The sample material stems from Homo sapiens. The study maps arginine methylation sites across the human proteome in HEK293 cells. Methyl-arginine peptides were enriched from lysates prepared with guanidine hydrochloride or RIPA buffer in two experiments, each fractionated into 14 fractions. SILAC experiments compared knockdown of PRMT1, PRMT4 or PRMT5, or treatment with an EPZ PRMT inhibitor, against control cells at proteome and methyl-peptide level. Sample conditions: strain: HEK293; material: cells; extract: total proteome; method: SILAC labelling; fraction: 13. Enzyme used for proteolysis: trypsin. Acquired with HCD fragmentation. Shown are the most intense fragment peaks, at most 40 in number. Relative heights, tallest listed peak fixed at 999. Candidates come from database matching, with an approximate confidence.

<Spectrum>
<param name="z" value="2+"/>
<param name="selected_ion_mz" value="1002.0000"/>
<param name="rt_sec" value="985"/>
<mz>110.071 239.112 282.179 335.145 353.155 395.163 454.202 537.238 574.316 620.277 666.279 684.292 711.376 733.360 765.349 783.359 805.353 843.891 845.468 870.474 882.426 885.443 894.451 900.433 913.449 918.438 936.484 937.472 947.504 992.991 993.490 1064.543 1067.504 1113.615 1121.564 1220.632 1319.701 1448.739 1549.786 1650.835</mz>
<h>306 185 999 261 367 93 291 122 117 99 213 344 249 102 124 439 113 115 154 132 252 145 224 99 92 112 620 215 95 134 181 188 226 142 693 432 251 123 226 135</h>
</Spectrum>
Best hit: SQHTTEVVGGAPQHEQIGK (confidence 99%)
Theoretical neutral mass: 2001.9868 Da
Mass error: -0.7 ppm
Intensity explained: 78%
Bond coverage: 13 of 18
Source protein: Integrin alpha-4 (ITGA4, P13612)
Residues: 262-280
Neutral mass: 2001.985 Da
Residues the ladder does not order: S1-Q2, G10-A11, P12-Q13, E15-Q16, G18-K19
Peak labels:
110.071	immonium H
239.112	int. HT
335.145	b3-H2O
353.155	b3
395.163	int. QHE
454.202	b4
537.238	b5-H2O
574.316	y5
620.277	int. PQHEQ
666.279	b6-H2O
684.292	b6
711.376	y6
733.360	int. PQHEQI
765.349	b7-H2O
783.359	b7
843.891	b16++
882.426	b8
885.443	y17-H2O++
894.451	y17++
900.433	b17++
936.484	y8
992.991	precursor-H2O++
993.490	precursor-NH3++
1064.543	y10
1067.504	b11
1121.564	y11
1220.632	y12
1319.701	y13
1448.739	y14
1549.786	y15
1650.835	y16